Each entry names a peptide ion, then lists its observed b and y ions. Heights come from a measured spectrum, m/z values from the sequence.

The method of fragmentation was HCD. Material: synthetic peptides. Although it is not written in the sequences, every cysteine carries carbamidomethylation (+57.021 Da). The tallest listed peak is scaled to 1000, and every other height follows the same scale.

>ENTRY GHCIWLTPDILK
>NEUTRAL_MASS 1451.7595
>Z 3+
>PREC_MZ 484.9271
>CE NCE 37
m/z | INTENSITY | Ion
147.113 | 420 | y1
178.063 | 210 | b3(2+)
187.144 | 50 | y3(2+)
195.088 | 720 | b2
260.197 | 420 | y2
293.184 | 280 | y5(2+)
327.644 | 100 | b5(2+)
355.118 | 970 | b3
373.281 | 320 | y3
434.710 | 40 | b7(2+)
468.202 | 560 | b4
488.308 | 260 | y4
585.361 | 1000 | y5
654.282 | 360 | b5
686.408 | 360 | y6
767.366 | 130 | b6
799.492 | 60 | y7
868.413 | 40 | b7
$$$$

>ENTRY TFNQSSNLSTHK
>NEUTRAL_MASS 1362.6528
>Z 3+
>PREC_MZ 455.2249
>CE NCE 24
m/z | INTENSITY | Ion
147.113 | 50 | y1
236.629 | 10 | y4(2+)
249.123 | 300 | b2
284.172 | 50 | y2
293.171 | 40 | y5(2+)
350.193 | 30 | y6(2+)
363.166 | 20 | b3
385.219 | 60 | y3
393.709 | 40 | y7(2+)
437.225 | 90 | y8(2+)
472.251 | 340 | y4
491.225 | 50 | b4
501.254 | 90 | y9(2+)
558.276 | 1000 | y10(2+)
578.257 | 20 | b5
585.336 | 110 | y5
631.810 | 220 | y11(2+)
699.378 | 110 | y6
779.332 | 40 | b7
786.410 | 110 | y7
873.442 | 330 | y8
1001.501 | 20 | y9
$$$$

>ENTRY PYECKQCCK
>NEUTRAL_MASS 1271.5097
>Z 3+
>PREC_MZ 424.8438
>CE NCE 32
m/z | INTENSITY | Ion
147.113 | 1000 | y1
261.123 | 410 | b2
307.143 | 300 | y2
442.183 | 530 | y6(2+)
467.174 | 350 | y3
588.236 | 300 | y8(2+)
595.233 | 240 | y4
723.328 | 220 | y5
883.358 | 200 | y6
$$$$

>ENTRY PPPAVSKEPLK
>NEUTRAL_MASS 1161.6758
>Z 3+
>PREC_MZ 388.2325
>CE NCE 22
m/z | INTENSITY | Ion
147.113 | 150 | y1
195.113 | 50 | b2
260.197 | 10 | y2
307.697 | 20 | y5(2+)
351.213 | 80 | y6(2+)
357.250 | 140 | y3
363.203 | 150 | b4
400.747 | 10 | y7(2+)
403.724 | 100 | b8(2+)
452.250 | 60 | b9(2+)
462.271 | 130 | b5
484.792 | 310 | y9(2+)
486.292 | 60 | y4
508.792 | 250 | b10(2+)
533.319 | 1000 | y10(2+)
549.303 | 50 | b6
614.387 | 40 | y5
677.398 | 20 | b7
701.419 | 80 | y6
800.488 | 20 | y7
806.441 | 20 | b8
871.525 | 10 | y8
$$$$

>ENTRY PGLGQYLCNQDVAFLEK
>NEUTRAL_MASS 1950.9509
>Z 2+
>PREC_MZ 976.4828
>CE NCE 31
m/z | INTENSITY | Ion
147.113 | 550 | y1
155.081 | 550 | b2
268.166 | 450 | b3
276.155 | 850 | y2
325.187 | 300 | b4
389.239 | 950 | y3
453.246 | 800 | b5
536.308 | 1000 | y4
607.345 | 850 | y5
616.309 | 650 | b6
706.413 | 600 | y6
729.393 | 650 | b7
821.440 | 350 | y7
889.424 | 250 | b8
899.446 | 50 | y15(2+)
949.499 | 200 | y8
1003.467 | 150 | b9
1063.542 | 450 | y9
1131.525 | 200 | b10
1223.573 | 950 | y10
1246.552 | 700 | b11
1336.657 | 700 | y11
1345.620 | 250 | b12
1416.658 | 450 | b13
1499.720 | 500 | y12
1563.726 | 200 | b14
1676.810 | 50 | b15
1684.800 | 150 | y14
1805.853 | 50 | b16
$$$$

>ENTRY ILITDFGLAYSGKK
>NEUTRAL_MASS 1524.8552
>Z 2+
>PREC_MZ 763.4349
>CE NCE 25
m/z | INTENSITY | Ion
147.113 | 40 | y1
227.175 | 900 | b2
275.208 | 10 | y2
332.229 | 50 | y3
340.259 | 190 | b3
419.261 | 110 | y4
441.307 | 90 | b4
485.771 | 10 | y9(2+)
543.285 | 30 | y10(2+)
556.334 | 110 | b5
582.325 | 110 | y5
593.809 | 240 | y11(2+)
650.351 | 1000 | y12(2+)
653.362 | 180 | y6
703.403 | 50 | b6
706.893 | 330 | y13(2+)
760.424 | 60 | b7
766.446 | 100 | y7
823.467 | 360 | y8
873.508 | 30 | b8
944.545 | 30 | b9
970.536 | 340 | y9
1085.563 | 360 | y10
1107.609 | 10 | b10
1186.610 | 850 | y11
1299.694 | 520 | y12
1379.757 | 10 | b13
1412.778 | 30 | y13
$$$$

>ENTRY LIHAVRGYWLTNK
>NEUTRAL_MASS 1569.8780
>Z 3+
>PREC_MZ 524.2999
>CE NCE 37
m/z | INTENSITY | Ion
147.113 | 1000 | y1
227.175 | 217 | b2
261.156 | 1000 | y2
345.724 | 36 | b6(2+)
362.203 | 723 | y3
364.234 | 470 | b3
455.767 | 72 | b8(2+)
475.287 | 229 | y4
548.806 | 217 | b9(2+)
568.814 | 217 | y9(2+)
604.333 | 892 | y10(2+)
661.367 | 72 | y5
672.862 | 915 | y11(2+)
729.404 | 72 | y12(2+)
910.526 | 217 | b8
1096.605 | 181 | b9
1136.621 | 72 | y9
1207.658 | 60 | y10
1209.689 | 60 | b10
$$$$

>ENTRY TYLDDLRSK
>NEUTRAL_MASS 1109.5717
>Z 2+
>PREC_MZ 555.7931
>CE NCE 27
m/z | INTENSITY | Ion
234.145 | 30 | y2
265.118 | 570 | b2
378.202 | 60 | b3
390.246 | 30 | y3
423.738 | 290 | y7(2+)
493.229 | 40 | b4
503.330 | 180 | y4
505.269 | 220 | y8(2+)
608.256 | 20 | b5
618.357 | 150 | y5
733.384 | 470 | y6
846.468 | 1000 | y7
877.441 | 20 | b7
964.473 | 20 | b8
1009.531 | 40 | y8
$$$$

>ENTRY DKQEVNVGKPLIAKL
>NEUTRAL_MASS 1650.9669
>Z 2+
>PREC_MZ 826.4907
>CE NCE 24
m/z | INTENSITY | Ion
260.197 | 333 | y2
331.234 | 333 | y3
600.299 | 333 | b5
654.455 | 333 | y6
704.930 | 333 | y13(2+)
760.943 | 1000 | b14(2+)
768.977 | 333 | y14(2+)
813.410 | 333 | b7
839.571 | 500 | y8
998.527 | 167 | b9
1052.683 | 333 | y10
$$$$

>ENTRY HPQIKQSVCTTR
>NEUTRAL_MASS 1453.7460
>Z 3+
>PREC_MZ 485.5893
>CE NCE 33
m/z | INTENSITY | Ion
175.119 | 140 | y1
235.119 | 320 | b2
269.126 | 80 | y4(2+)
276.167 | 70 | y2
318.660 | 10 | y5(2+)
363.178 | 50 | b3
366.711 | 50 | b6(2+)
377.214 | 200 | y3
410.227 | 10 | b7(2+)
476.262 | 120 | b4
490.253 | 110 | y8(2+)
537.245 | 1000 | y4
546.795 | 140 | y9(2+)
604.357 | 50 | b5
610.824 | 120 | y10(2+)
636.313 | 260 | y5
659.351 | 890 | y11(2+)
723.345 | 630 | y6
851.404 | 340 | y7
979.499 | 230 | y8
1092.583 | 190 | y9
$$$$

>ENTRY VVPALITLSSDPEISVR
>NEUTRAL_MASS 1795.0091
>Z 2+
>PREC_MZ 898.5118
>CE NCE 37
m/z | INTENSITY | Ion
175.119 | 70 | y1
199.144 | 30 | b2
274.187 | 20 | y2
296.197 | 20 | b3
361.219 | 40 | y3
367.234 | 10 | b4
474.303 | 90 | y4
480.318 | 30 | b5
700.399 | 1000 | y6
815.426 | 30 | y7
902.458 | 60 | y8
989.490 | 180 | y9
1102.574 | 100 | y10
1203.622 | 230 | y11
1316.706 | 100 | y12
1429.790 | 30 | y13
1500.827 | 10 | y14
1597.880 | 20 | y15
$$$$

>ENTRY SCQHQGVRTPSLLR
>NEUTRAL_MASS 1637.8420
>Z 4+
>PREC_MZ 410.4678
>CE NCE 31
m/z | INTENSITY | Ion
175.119 | 290 | y1
248.070 | 110 | b2
288.203 | 220 | y2
293.190 | 50 | y5(2+)
401.287 | 150 | y3
421.764 | 110 | y7(2+)
421.914 | 260 | y11(3+)
471.298 | 60 | y8(2+)
477.222 | 10 | b8(2+)
488.319 | 120 | y4
499.809 | 870 | y9(2+)
513.187 | 20 | b4
517.944 | 250 | y13(3+)
527.746 | 10 | b9(2+)
563.838 | 1000 | y10(2+)
585.372 | 260 | y5
619.788 | 30 | b11(2+)
632.368 | 530 | y11(2+)
686.420 | 90 | y6
696.397 | 60 | y12(2+)
$$$$

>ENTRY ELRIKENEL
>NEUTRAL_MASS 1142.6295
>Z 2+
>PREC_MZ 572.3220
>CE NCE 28
m/z | INTENSITY | Ion
132.102 | 90 | y1
243.134 | 280 | b2
261.145 | 60 | y2
375.187 | 80 | y3
385.232 | 20 | b6(2+)
399.235 | 160 | b3
442.253 | 250 | b7(2+)
451.259 | 60 | y7(2+)
504.230 | 40 | y4
506.775 | 1000 | b8(2+)
507.801 | 680 | y8(2+)
512.319 | 170 | b4
632.325 | 90 | y5
640.414 | 390 | b5
745.409 | 70 | y6
769.457 | 340 | b6
883.500 | 270 | b7
901.510 | 90 | y7
1012.542 | 60 | b8
$$$$

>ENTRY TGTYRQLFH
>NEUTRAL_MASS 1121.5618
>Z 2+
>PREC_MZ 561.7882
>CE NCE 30
m/z | INTENSITY | Ion
156.077 | 1000 | y1
159.076 | 40 | b2
260.124 | 20 | b3
303.145 | 220 | y2
354.177 | 20 | b6(2+)
410.719 | 30 | b7(2+)
416.229 | 20 | y3
432.230 | 20 | y6(2+)
482.754 | 60 | y7(2+)
511.264 | 60 | y8(2+)
579.289 | 30 | b5
700.389 | 20 | y5
707.347 | 60 | b6
820.431 | 210 | b7
863.452 | 30 | y6
964.500 | 20 | y7
967.500 | 610 | b8
1021.521 | 20 | y8
$$$$